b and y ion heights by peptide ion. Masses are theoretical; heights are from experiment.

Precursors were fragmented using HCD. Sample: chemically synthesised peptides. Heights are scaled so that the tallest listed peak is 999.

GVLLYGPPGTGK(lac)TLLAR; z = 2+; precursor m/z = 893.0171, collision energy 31
157.097	172	b2
175.119	169	y1
246.156	81	y2
270.181	965	b3
359.240	50	y3
383.265	202	b4
472.324	14	y4
543.319	167	y10^2
546.329	16	b5
573.372	75	y5
591.846	999	y11^2
603.350	29	b6
620.356	121	y12^2
700.403	14	b7
701.888	18	y13^2
758.430	9	y14^2
773.488	21	y6
830.509	84	y7
864.506	1	y16^2
931.557	55	y8
955.525	7	b10
988.579	55	y9
1085.631	285	y10
1182.684	632	y11
1212.662	1	b12
1239.706	855	y12
1402.769	402	y13
1426.794	1	b14
1515.853	56	y14
1628.937	4	y15

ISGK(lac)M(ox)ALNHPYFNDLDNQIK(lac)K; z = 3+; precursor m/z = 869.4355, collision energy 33
147.113	309	y1
201.123	307	b2
258.145	270	b3
347.229	999	y2
395.212	73	b7^2
458.261	110	b4
460.313	277	y3
520.763	29	b9^2
588.372	75	y4
605.296	54	b5
676.333	99	b6
702.414	413	y5
783.894	157	y12^2
817.441	265	y6
852.423	94	y13^2
909.444	70	y14^2
930.525	236	y7
965.987	123	y15^2
1001.505	176	y16^2
1009.967	47	b17^2
1040.519	66	b9
1045.552	113	y8
1075.023	254	y17^2
1159.595	253	y9
1203.592	71	y19^2
1247.108	130	y20^2
1306.664	194	y10
1469.727	130	y11
1566.780	528	y12
1703.839	48	y13

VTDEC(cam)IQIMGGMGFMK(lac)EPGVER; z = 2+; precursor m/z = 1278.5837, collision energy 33
175.119	278	y1
304.162	62	y2
316.150	64	b3
445.193	99	b4
557.304	999	y5
686.347	115	y6
886.463	150	y7
1017.503	189	y8
1164.572	104	y9
1221.593	249	y10
1352.634	106	y11
1409.655	172	y12
1466.677	517	y13
1597.717	434	y14
1710.801	122	y15